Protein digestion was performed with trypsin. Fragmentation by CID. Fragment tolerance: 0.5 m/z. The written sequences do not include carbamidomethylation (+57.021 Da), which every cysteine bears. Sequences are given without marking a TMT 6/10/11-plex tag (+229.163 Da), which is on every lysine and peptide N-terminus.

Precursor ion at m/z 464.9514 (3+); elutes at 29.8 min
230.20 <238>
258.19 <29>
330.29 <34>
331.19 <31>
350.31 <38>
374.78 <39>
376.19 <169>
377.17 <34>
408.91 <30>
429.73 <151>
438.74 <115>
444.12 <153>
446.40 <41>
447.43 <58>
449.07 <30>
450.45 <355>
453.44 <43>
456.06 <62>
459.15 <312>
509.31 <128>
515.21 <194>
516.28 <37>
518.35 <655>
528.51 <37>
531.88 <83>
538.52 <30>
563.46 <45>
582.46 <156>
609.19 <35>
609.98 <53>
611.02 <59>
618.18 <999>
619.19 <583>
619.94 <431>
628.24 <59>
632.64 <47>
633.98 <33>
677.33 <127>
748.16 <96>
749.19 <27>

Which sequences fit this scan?
TMTNALRK
Chance of being right: 99%

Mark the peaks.
374.78 b5²⁺ | 376.19 y1 | 377.17 y1+i | 444.12 b2-H2O | 459.15 prec-H2O³⁺ | 509.31 b7²⁺ | 515.21 y2-NH3 | 516.28 y2-NH3+i | 531.88 y7²⁺ | 677.33 b4 | 748.16 b5 | 749.19 b5+i

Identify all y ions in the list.
y1 and y7.

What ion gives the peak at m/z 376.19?
The annotation at m/z 376.19 is y1, which stands for the last residue (K), charge 1+.